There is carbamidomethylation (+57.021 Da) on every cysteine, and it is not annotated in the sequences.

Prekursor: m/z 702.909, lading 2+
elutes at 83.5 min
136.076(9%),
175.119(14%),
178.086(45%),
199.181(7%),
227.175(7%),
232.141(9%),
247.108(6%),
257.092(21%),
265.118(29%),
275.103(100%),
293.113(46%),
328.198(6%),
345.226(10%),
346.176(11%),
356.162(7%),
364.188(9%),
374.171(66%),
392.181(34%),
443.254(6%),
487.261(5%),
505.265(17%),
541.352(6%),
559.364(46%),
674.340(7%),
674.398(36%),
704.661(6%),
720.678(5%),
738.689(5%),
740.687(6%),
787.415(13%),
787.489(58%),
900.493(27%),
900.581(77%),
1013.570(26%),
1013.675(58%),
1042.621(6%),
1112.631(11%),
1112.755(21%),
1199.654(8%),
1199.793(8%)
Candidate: (+42.01)-YSVILLDTLLGR
Posterior probability: 99%
Modified residues: acetylation on the N-terminus | Formula: C65H109N15O19 | Explained intensity: 46% | Bonds covered: 6 of 11 | Protein match: Pulmonary surfactant-associated protein B (SFTPB, P07988) | Position in protein: 253-264 | Taxon: Homo sapiens
Ion assignments: immonium Y = 136.076, y1 = 175.119, a1 = 178.086, internal IL-CO = 199.181, internal IL = 227.175, y2 = 232.141, a2 = 265.118, b2-H2O = 275.103, b2 = 293.113, y3-NH3 = 328.198, y3 = 345.226, a3 = 364.188, b3-H2O = 374.171, b3 = 392.181, b4-H2O = 487.261, b4 = 505.265

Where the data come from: Material from Homo sapiens was analysed. Sample details: clinical group: histologically normal; time: adult; material: lung; extract: SDS-PAGE gel protein fractionation; method: gel fractionation, LTQ Orbitrap Elite; fraction: 23. Digestion of the proteins employed trypsin. Fragmentation used: HCD.